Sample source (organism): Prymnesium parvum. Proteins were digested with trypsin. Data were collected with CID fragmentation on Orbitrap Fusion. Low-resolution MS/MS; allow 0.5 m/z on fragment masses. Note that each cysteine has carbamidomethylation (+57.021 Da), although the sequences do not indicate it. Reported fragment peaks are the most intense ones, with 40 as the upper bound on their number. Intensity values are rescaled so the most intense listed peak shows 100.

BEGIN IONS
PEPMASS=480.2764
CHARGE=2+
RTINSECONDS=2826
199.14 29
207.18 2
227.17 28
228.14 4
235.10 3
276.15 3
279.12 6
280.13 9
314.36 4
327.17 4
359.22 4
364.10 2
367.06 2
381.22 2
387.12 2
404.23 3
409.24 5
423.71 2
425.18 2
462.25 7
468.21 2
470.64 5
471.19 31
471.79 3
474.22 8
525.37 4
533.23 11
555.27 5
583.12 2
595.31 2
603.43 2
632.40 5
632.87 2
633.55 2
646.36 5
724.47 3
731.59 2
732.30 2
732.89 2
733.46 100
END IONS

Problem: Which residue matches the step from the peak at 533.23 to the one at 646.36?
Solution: That is a gap of 113.13, so it matches leucine or isoleucine (L/I) (residue mass 113.08).

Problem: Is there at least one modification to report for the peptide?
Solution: No modifications to list.

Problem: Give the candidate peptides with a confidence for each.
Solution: LISIEQTR
How sure: near certain
Alternative assignments: none

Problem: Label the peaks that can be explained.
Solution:
199.14	a2
227.17	b2
276.15	y2
387.12	y3-NH3
404.23	y3
409.24	b4-H2O
471.19	precursor-H2O^2
533.23	y4
646.36	y5
733.46	y6

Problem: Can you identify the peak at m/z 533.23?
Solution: That peak, m/z 533.23, is y4: the last 4 residues (EQTR), charge 1+.